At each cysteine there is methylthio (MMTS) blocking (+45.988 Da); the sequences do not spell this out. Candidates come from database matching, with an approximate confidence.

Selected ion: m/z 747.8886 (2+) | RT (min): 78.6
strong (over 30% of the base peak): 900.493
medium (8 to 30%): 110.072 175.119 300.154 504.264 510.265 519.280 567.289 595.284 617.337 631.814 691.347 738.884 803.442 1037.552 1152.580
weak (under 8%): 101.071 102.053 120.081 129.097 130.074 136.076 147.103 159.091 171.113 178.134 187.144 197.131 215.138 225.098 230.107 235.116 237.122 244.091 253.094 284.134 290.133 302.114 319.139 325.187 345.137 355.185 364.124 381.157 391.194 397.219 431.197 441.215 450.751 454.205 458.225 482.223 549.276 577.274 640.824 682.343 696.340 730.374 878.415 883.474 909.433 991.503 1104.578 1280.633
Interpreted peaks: imm(Q) (101.071); imm(E) (102.053); imm(H) (110.072); imm(W) (159.091); y1 (175.119); a2 (187.144); b2-H2O (197.131); b2 (215.138); int(DH-CO) (225.098); int(QD) (244.091); int(DH) (253.094); b3-H2O (325.187); int(TQD) (345.137); y3 (391.194); b7-NH3^2+ (431.197); y7^2+ (450.751); b4 (458.225); y8^2+ (519.280); a5 (567.289); b5-H2O (577.274); b5 (595.284); y10-H2O^2+ (631.814); y10^2+ (640.824); y11-H2O^2+ (682.343); y11^2+ (691.347); prec-H2O^2+ (738.884); y6 (803.442); b7 (878.415); y7-NH3 (883.474); y7 (900.493); b8 (991.503); y8 (1037.552); b9 (1104.578); y9 (1152.580); y10 (1280.633)
Plausible peptides:
#1 LTQDHPWLLSER - almost certain, 99%
Mods: none; Molecular formula: C67H103N19O20; Calculated monoisotopic mass: 1493.7627 Da; Share of listed intensity explained: 73%; Bond coverage: 10 of 11; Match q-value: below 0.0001; Neutral mass: 1493.763 Da; Stretches of unproven order: S10-E11

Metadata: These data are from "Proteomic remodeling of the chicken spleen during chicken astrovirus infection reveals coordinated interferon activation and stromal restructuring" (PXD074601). Biological source: Gallus gallus. Sample details: strain: specific-pathogen-free White Leghorn; material: spleen; time: 4 days post-infection. Enzyme used for proteolysis: trypsin. Analysis was carried out on Q Exactive.